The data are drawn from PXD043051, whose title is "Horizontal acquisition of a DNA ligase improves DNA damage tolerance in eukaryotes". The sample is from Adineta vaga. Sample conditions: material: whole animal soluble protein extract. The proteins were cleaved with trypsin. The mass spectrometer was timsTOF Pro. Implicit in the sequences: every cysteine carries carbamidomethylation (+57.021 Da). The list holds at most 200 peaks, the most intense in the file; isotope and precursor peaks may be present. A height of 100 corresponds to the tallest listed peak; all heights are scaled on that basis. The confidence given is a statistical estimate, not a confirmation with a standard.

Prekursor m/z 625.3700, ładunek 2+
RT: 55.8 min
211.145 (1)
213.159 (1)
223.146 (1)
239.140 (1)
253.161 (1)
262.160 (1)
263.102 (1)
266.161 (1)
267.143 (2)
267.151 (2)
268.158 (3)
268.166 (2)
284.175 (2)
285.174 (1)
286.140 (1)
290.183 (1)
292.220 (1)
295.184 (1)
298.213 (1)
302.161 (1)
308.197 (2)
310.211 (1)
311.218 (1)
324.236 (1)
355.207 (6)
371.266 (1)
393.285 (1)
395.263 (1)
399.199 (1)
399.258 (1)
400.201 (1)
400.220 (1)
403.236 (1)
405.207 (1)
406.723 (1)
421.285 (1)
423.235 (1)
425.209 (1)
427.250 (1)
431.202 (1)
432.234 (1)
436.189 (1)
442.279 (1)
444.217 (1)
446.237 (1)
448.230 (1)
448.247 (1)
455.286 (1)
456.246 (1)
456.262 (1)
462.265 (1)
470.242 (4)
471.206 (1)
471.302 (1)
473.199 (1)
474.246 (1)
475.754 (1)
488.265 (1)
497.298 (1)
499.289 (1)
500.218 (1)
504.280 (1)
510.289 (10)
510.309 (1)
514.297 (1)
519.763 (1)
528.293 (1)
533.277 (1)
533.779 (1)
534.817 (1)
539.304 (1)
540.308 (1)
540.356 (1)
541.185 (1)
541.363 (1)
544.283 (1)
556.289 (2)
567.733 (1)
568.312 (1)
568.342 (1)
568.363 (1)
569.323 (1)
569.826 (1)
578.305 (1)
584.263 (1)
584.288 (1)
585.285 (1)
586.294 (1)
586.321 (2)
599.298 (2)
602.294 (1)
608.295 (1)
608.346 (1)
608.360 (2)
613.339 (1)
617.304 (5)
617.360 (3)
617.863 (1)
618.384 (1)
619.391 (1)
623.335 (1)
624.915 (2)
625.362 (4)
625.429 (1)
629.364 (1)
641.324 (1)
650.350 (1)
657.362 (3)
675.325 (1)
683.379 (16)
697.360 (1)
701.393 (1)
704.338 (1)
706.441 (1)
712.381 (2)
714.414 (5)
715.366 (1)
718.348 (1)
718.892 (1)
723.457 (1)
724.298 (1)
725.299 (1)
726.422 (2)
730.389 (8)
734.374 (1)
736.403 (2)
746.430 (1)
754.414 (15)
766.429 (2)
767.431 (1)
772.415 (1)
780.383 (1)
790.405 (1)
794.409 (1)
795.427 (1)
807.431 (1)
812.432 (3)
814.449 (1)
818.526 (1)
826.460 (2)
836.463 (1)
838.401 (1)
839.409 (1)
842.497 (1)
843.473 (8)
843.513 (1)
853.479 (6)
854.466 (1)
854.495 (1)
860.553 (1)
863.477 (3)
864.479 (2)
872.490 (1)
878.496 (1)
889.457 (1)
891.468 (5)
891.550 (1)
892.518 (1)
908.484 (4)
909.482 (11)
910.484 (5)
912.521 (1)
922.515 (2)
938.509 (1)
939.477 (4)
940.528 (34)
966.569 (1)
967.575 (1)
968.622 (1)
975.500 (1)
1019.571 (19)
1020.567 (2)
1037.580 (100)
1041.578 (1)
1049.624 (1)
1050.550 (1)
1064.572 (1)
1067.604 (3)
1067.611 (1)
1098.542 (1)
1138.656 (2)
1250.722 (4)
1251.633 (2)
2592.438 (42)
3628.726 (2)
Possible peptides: {"VIPPLLFDAHK": 0.99}
PTMs: none
Chemical formula: C61H96N14O14
Calculated monoisotopic mass: 1248.7230 Da
Precursor error: +1.9 ppm
Intensity explained: 50%
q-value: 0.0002
Neutral mass: 1248.725 Da
Fragment ions:
  211.145 internal IP
  213.159 b2
  263.102 internal FD
  266.161 y2-H2O
  267.143 y2-NH3
  284.175 y2
  308.197 internal IPP
  310.211 b3
  355.207 y3
  421.285 internal IPPL
  470.242 y4
  510.289 y9-H2O^2
  586.321 internal PLLFD
  599.298 y5-H2O
  617.304 y5
  657.362 internal PLLFDA
  683.379 internal PPLLFD
  712.381 y6-H2O
  730.389 y6
  843.473 y7
  922.515 y8-H2O
  940.528 y8
  966.569 b9
  967.575 b9 13C
  1019.571 y9-H2O
  1020.567 y9-H2O 13C
  1037.580 y9